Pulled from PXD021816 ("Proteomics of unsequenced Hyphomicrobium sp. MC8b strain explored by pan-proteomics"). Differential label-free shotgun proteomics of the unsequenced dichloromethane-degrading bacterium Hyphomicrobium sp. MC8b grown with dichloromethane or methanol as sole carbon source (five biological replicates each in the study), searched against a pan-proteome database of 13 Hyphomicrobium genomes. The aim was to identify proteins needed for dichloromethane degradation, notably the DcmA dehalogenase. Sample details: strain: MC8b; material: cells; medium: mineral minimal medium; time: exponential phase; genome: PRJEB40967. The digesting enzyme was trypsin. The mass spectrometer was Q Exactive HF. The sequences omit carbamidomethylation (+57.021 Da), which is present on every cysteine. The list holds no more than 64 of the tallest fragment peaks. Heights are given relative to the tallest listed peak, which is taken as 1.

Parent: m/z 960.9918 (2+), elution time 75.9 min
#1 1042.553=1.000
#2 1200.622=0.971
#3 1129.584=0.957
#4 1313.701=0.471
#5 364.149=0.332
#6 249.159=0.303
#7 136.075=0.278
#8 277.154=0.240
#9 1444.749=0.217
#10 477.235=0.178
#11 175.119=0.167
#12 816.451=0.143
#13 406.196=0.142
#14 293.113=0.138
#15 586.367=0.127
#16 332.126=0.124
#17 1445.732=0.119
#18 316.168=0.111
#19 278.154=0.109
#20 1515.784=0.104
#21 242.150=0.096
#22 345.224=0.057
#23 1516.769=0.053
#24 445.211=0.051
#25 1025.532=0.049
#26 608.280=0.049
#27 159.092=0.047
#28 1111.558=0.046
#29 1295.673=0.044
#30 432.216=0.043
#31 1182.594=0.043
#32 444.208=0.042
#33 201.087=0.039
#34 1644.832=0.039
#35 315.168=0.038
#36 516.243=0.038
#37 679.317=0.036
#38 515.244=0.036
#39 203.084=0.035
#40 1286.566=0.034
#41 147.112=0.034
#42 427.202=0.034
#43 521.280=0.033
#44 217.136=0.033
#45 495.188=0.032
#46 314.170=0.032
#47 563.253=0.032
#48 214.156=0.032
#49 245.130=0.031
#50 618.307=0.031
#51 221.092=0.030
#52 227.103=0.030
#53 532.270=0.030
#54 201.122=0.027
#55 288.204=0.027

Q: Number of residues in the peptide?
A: It has 17 residues.

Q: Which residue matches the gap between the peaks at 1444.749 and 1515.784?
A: The gap equals 71.035 and corresponds to alanine (A), which has a residue mass of 71.037.

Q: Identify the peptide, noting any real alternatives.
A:
#1 IYEAMLASPETEQLGLR - 99%

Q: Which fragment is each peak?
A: 1042.553 y(9), 1200.622 y(11), 1129.584 y(10), 1313.701 y(12), 364.149 internal-YEA, 249.159 a(2), 136.075 immonium Y, 277.154 b(2), 1444.749 y(13), 477.235 b(4), 175.119 y(1), 816.451 y(7), 406.196 b(3), 293.113 internal-YE, 586.367 y(5), 332.126 internal-EAM, 316.168 internal-AML, 1515.784 y(14), 242.150 internal-QL, 345.224 y(3), 445.211 internal-EAML, 1025.532 y(9)-17, 608.280 b(5), 201.087 internal-EA, 1644.832 y(15), 203.084 internal-AM, 217.136 internal-ML-28, 495.188 internal-YEAM, 214.156 internal-QL-28, 245.130 internal-ML, 227.103 internal-PE, 288.204 y(2)